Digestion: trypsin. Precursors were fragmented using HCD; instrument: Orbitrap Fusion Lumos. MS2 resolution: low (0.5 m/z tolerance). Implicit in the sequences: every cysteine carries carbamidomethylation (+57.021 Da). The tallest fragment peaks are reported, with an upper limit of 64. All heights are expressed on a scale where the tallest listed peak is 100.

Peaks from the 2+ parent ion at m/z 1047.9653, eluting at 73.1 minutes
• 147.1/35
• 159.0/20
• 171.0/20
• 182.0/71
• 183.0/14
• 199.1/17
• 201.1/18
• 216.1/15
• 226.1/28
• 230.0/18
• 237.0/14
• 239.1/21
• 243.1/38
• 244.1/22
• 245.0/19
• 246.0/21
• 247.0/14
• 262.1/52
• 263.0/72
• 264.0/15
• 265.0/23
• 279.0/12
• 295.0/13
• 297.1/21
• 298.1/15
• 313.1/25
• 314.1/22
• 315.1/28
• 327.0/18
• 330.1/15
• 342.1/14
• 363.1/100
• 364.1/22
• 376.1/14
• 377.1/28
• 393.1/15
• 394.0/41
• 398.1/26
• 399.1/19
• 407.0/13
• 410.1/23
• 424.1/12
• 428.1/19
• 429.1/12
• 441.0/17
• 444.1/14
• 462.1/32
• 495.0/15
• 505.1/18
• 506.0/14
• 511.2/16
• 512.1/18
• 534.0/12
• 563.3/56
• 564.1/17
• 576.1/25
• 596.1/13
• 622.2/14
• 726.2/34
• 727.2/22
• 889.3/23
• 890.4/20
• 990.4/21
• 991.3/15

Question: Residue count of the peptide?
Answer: A total of 17 residues.

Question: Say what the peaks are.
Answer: 147.1 = y1; 262.1 = y2; 363.1 = y3; 462.1 = y4; 563.3 = y5; 726.2 = y6; 889.3 = y7; 990.4 = y8; 263.0 = b2; 377.1 = b3; 505.1 = b4; 576.1 = b5; 159.0 = Imm-W; 364.1 = y3 isotope; 564.1 = y5 isotope; 991.3 = y8 isotope

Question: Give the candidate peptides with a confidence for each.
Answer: DM[+15.9949]NQANTWQTYYTVTDK
Probability: 0.99